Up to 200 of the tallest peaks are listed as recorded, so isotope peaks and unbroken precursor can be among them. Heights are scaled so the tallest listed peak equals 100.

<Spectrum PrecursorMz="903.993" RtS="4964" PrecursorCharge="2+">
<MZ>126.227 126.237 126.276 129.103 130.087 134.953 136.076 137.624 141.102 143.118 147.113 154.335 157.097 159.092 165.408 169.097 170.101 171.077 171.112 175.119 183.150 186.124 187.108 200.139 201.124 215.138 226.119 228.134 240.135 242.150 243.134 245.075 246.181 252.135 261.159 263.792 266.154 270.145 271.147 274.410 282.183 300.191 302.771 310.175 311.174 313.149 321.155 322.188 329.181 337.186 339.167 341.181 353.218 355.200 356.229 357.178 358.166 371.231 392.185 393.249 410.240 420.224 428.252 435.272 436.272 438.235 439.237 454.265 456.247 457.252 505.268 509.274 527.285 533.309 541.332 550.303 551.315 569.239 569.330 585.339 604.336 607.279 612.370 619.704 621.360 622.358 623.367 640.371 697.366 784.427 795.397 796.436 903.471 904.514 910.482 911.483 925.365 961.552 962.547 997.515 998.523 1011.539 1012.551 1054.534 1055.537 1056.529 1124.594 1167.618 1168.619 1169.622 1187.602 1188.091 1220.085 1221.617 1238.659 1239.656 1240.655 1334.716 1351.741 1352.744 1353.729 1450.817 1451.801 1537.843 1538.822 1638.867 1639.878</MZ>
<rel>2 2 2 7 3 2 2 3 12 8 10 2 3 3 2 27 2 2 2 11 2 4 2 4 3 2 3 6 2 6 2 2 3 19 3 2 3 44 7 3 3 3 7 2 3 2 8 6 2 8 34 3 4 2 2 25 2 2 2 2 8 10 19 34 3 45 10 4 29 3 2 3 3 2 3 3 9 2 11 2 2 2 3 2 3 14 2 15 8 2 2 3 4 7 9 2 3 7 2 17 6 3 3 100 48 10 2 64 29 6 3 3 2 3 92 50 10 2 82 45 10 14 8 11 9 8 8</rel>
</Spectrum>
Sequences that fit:
  PATSVIALGSNVFDIFR (near certain)
PTMs: none; Molecular formula: C83H131N21O24; Calculated mass: 1805.9676 Da; Explained intensity: 79%; Bonds covered: 15 of 16; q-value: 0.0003; Residues the ladder does not order: P1-A2
Peak annotations: [(141.10, "a2"), (143.12, "internal LG-28"), (169.10, "b2"), (170.10, "b2 13C"), (171.11, "internal LG"), (175.12, "y1"), (187.11, "internal SV"), (242.15, "a3"), (252.14, "b3-18"), (261.16, "internal IF"), (270.15, "b3"), (271.15, "b3 13C"), (282.18, "internal SVI-18"), (300.19, "internal SVI"), (322.19, "y2"), (329.18, "a4"), (339.17, "b4-18"), (357.18, "b4"), (371.23, "internal SVIA"), (428.25, "a5"), (435.27, "y3"), (436.27, "y3 13C"), (438.24, "b5-18"), (439.24, "b5-18 13C"), (456.25, "b5"), (457.25, "b5 13C"), (541.33, "a6"), (550.30, "y4"), (551.32, "b6-18"), (569.33, "b6"), (612.37, "a7"), (622.36, "b7-18"), (623.37, "b7-18 13C"), (640.37, "b7"), (697.37, "y5"), (796.44, "y6"), (910.48, "y7"), (911.48, "y7 13C"), (997.52, "y8"), (998.52, "y8 13C"), (1011.54, "b11"), (1012.55, "b11 13C"), (1054.53, "y9"), (1055.54, "y9 13C"), (1167.62, "y10"), (1168.62, "y10 13C"), (1169.62, "y10 13C2"), (1221.62, "y11-17"), (1238.66, "y11"), (1239.66, "y11 13C"), (1240.66, "y11 13C2"), (1334.72, "y12-17"), (1351.74, "y12"), (1352.74, "y12 13C"), (1450.82, "y13"), (1537.84, "y14")]

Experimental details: The biological material was derived from Drosophila melanogaster. Sample details: material: flight muscle. Peptides were produced with trypsin as the protease. Mass spectrometer: Q Exactive HF. Fragmentation method: HCD.